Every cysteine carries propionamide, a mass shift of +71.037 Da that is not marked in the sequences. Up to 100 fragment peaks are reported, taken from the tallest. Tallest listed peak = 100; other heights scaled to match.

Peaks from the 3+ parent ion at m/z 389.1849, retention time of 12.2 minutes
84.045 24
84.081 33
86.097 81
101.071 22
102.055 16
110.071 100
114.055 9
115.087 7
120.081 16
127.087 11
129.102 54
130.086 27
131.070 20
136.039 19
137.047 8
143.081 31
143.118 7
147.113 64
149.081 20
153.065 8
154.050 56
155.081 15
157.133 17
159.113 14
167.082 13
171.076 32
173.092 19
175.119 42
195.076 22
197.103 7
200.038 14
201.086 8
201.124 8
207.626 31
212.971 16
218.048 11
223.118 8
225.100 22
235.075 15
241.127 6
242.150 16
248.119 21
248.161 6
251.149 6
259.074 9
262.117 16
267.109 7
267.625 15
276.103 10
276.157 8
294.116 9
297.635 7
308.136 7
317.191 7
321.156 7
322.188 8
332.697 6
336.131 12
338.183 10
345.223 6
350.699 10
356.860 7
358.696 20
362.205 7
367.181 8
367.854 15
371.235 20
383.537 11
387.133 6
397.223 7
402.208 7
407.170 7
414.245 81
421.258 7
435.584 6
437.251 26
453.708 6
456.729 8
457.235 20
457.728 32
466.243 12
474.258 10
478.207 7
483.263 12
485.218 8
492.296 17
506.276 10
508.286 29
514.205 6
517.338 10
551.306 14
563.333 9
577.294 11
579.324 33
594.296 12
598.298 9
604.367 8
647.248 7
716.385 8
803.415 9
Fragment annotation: no ion series assigned
Possible sequences: unidentified
Neutral mass: 1164.533 Da

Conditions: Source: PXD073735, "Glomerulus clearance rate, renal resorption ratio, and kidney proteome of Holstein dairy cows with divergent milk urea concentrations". Sample origin: Bos taurus. Experimental condition: strain: German Holstein; material: kidney cortex and medulla; medium: total mixed ration, 15% crude protein. The sample was digested using trypsin. MS/MS acquired on Q Exactive HF.